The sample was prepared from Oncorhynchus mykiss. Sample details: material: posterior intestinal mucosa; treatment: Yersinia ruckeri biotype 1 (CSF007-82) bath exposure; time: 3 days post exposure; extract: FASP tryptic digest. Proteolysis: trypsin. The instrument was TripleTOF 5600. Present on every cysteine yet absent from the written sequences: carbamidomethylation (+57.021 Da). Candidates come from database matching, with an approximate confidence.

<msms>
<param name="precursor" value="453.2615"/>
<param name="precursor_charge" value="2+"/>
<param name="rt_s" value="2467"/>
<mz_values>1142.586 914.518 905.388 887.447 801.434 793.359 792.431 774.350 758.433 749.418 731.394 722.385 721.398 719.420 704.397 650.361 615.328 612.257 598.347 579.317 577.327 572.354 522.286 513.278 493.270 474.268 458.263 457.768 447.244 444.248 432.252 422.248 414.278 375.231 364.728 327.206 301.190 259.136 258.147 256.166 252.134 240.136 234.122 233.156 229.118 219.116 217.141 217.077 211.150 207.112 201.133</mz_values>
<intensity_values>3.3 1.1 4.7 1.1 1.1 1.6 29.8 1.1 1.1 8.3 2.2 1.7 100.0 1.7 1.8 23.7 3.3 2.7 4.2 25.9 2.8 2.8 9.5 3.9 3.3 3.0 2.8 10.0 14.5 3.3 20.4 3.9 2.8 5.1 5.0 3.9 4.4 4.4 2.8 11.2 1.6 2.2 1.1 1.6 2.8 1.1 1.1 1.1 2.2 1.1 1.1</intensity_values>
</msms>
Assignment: LAAAFGVTR 0.99
Modifications: none | Formula: C41H68N12O11 | Residues whose order the peaks leave open: V7-T8
Ions assigned: {"y3": 375.23, "y4": 432.25, "y5": 579.32, "y6": 650.36, "y7": 721.40, "y8": 792.43, "b3": 256.17, "b4": 327.21, "b5": 474.27, "b8": 731.39, "y2-17": 259.14, "b6-18": 513.28, "precursor-18^2": 444.25}